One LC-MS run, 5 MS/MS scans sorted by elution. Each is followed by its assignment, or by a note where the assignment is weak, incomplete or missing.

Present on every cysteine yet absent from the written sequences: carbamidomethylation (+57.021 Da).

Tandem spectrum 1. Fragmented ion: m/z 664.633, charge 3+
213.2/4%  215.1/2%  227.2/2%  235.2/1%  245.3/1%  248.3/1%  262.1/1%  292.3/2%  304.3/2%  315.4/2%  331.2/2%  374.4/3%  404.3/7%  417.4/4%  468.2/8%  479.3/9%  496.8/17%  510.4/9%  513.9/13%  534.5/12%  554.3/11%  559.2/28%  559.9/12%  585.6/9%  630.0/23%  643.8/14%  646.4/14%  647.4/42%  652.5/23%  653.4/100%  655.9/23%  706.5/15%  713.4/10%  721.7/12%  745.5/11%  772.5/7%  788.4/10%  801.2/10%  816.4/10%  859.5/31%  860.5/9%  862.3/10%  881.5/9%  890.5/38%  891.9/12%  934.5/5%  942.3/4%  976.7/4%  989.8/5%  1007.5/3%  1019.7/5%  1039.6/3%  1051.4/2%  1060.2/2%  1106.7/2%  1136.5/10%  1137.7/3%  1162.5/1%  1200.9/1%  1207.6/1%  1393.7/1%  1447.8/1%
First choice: no confident match

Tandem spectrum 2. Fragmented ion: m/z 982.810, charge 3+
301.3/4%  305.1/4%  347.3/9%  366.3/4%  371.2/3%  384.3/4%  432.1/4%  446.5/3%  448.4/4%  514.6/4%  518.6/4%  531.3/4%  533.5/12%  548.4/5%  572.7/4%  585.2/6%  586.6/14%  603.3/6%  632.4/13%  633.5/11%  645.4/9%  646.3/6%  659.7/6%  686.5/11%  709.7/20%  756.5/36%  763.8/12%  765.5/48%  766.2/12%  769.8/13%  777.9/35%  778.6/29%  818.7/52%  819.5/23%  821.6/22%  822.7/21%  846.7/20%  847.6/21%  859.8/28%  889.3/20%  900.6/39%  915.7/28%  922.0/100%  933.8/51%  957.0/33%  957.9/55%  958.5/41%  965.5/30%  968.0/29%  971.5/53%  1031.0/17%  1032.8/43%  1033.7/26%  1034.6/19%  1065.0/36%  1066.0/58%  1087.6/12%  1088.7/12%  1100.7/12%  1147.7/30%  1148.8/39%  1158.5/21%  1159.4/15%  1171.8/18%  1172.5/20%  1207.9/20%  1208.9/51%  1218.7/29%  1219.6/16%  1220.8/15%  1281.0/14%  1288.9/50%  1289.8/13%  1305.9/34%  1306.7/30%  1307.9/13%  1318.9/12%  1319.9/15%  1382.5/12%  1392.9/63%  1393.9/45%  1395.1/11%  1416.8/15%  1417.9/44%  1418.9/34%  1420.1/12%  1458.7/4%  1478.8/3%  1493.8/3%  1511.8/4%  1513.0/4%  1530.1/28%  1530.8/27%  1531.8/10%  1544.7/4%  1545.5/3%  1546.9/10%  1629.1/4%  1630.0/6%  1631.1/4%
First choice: LAGECGGKNFHFVHSSADVDSVVSGTLR - 99%
Monoisotopic mass: 2945.4090 Da
Annotated peaks: 1392.9 -> y14, 818.7 -> y8, 1208.9 -> y23^2+, 933.8 -> y9, 1288.9 -> y24^2+, 765.5 -> y15^2+, 1393.9 -> y14 isotope, 1417.9 -> b13, 1032.8 -> y10, 900.6 -> b17^2+, 1065.0 -> b20^2+, 756.5 -> b8-NH3 or y15-H2O^2+, 777.9 -> b14^2+, 1305.9 -> y13, 1418.9 -> b13 isotope, 957.0 -> y18^2+, 1147.7 -> y11, 1306.7 -> y13 isotope, 1218.7 -> y12, 915.7 -> y9-H2O, 859.8 -> y24^3+, 1033.7 -> y10 isotope, 821.6 -> b15^2+, 1158.5 -> b22^2+, 1207.9 -> b23^2+, 709.7 -> b13^2+, 1219.6 -> y12 isotope, 586.6 -> b11^2+, 1087.6 -> y20^2+, 533.5 -> y5, 1318.9 -> b12, 645.4 -> b7, 1513.0 -> y15-NH3, 1629.1 -> y16, 446.5 -> y4

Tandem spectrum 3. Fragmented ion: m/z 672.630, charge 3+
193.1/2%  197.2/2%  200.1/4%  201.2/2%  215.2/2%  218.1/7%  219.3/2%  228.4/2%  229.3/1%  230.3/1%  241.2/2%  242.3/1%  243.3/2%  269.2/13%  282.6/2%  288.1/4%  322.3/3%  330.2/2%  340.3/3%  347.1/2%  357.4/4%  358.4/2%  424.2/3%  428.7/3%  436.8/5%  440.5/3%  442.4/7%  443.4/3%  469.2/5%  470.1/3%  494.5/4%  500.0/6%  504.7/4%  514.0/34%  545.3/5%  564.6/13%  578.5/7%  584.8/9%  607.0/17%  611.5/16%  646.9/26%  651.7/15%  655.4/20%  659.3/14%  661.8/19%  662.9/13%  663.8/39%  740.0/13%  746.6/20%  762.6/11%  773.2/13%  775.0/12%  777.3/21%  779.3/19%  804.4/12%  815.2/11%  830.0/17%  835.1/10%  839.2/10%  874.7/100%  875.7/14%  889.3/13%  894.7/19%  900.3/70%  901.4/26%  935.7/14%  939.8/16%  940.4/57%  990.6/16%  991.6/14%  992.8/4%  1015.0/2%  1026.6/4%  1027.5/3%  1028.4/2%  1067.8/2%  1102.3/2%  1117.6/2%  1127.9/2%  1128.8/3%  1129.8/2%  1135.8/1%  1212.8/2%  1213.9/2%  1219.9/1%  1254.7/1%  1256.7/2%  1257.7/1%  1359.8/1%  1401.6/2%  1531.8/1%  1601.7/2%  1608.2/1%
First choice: HMAEYQEHWFYFEAK - 99%
Monoisotopic mass: 2014.8672 Da
Annotated peaks: 874.7 -> y13^2+, 900.3 -> b13^2+, 940.4 -> y14^2+, 514.0 -> b8^2+, 607.0 -> b9^2+, 830.0 -> y12-H2O^2+, 990.6 -> y7, 935.7 -> b14^2+, 889.3 -> b7, 269.2 -> b2, 564.6 -> y8^2+, 804.4 -> y6, 835.1 -> b12^2+, 839.2 -> y12^2+, 218.1 -> y2, 469.2 -> b4, 1026.6 -> b8, 504.7 -> b8-H2O^2+, 200.1 -> y2-H2O, 494.5 -> y4, 322.3 -> b3-H2O, 340.3 -> b3, 1027.5 -> b8 isotope, 241.2 -> a2, 1256.7 -> y9, 1257.7 -> y9 isotope

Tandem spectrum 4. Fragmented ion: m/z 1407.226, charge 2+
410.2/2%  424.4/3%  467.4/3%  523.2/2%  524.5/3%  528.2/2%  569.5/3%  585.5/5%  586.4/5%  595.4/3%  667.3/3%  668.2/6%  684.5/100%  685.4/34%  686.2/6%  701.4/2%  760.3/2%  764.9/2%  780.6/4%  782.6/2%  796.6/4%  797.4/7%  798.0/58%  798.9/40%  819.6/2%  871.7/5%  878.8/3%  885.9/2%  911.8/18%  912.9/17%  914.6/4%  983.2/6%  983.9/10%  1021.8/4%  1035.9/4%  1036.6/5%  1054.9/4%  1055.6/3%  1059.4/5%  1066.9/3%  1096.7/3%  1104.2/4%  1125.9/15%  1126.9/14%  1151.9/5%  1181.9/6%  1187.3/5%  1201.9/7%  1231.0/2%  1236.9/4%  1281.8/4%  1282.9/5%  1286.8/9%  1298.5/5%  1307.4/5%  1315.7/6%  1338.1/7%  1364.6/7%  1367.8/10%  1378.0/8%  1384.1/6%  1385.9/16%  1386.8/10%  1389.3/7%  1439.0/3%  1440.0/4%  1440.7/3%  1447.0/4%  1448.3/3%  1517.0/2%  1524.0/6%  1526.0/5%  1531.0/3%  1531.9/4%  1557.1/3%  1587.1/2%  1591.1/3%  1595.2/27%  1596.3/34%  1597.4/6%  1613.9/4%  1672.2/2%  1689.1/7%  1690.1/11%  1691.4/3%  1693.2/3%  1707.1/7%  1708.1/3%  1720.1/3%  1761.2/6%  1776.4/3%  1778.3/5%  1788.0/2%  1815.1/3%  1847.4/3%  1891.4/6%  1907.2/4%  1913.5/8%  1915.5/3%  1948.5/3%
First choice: [+42.0106]-AAPAAPAAGETGPDARLEAALADVPELAR - 90%
Monoisotopic mass: 2812.4355 Da
Annotated peaks: 684.5 -> y6, 798.0 -> y15^2+, 685.4 -> y6 isotope, 1595.2 -> y15, 1125.9 -> y11, 983.9 -> y9, 1367.8 -> y13, 1689.1 -> b18, 1524.0 -> y14, 585.5 -> y5, 1236.9 -> y12-H2O, 1447.0 -> b16, 1054.9 -> y10, 424.4 -> b5, 1672.2 -> b18-NH3, 782.6 -> y7-NH3

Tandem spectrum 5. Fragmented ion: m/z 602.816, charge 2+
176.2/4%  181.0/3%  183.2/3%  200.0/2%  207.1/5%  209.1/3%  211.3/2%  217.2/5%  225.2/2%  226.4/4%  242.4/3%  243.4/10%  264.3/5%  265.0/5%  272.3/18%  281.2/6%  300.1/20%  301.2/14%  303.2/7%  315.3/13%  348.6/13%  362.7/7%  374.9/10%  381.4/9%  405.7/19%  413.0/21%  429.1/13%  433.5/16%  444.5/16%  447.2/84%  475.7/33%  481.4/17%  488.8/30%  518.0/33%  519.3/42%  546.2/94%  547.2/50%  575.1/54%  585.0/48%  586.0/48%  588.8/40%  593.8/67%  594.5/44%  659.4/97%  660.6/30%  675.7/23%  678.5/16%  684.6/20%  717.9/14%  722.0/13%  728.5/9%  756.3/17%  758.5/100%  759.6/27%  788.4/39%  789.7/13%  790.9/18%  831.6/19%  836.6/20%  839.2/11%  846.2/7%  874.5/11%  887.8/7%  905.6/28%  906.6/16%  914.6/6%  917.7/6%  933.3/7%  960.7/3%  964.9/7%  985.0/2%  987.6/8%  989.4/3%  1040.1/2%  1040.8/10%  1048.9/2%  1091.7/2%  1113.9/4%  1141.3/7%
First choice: none found

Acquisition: Digestion: trypsin. Fragment m/z values are accurate only to about 0.5.